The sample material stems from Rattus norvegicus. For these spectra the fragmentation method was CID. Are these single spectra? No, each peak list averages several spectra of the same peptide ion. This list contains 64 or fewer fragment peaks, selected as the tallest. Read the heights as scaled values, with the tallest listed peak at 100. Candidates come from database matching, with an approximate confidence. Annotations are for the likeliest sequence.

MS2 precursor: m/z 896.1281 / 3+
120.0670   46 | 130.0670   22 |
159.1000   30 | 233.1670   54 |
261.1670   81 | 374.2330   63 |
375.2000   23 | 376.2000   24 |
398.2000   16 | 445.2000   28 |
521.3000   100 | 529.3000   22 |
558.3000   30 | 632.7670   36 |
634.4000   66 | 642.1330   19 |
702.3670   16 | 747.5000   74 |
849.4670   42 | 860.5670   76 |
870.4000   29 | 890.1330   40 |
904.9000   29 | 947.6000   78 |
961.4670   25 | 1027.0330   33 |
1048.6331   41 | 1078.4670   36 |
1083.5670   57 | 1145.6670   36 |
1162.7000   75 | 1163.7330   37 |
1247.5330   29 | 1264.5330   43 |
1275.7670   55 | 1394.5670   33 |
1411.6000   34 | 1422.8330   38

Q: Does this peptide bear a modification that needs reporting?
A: Reportable modification: yes; carbamidomethylation on C6.

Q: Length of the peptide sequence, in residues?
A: Residue count: 22.

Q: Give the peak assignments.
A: 521.3000 -> y4, 261.1670 -> b2, 947.6000 -> y8, 860.5670 -> y7, 1162.7000 -> y10, 747.5000 -> y6, 634.4000 -> y5, 374.2330 -> y3, 1275.7670 -> y11, 233.1670 -> a2, 1264.5330 -> b10, 1048.6331 -> y9, 890.1330 -> precursor-H2O(3+), 1422.8330 -> y12, 1078.4670 -> b9, 1145.6670 -> y10-NH3, 1411.6000 -> b11, 1394.5670 -> b11-NH3, 558.3000 -> b5-H2O, 1247.5330 -> b10-NH3, 445.2000 -> b4-H2O, 376.2000 -> b3, 375.2000 -> internal-FIN

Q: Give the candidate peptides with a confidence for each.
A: LFDSIC(cam)NNNWFINTSLILFLNK 0.99

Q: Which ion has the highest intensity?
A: The signal at m/z 521.3000 corresponds to y4, namely the last 4 residues (FLNK), charge 1+.

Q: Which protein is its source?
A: Guanine nucleotide-binding protein G(z) subunit alpha (Gnaz, P19627), residues 250 to 271.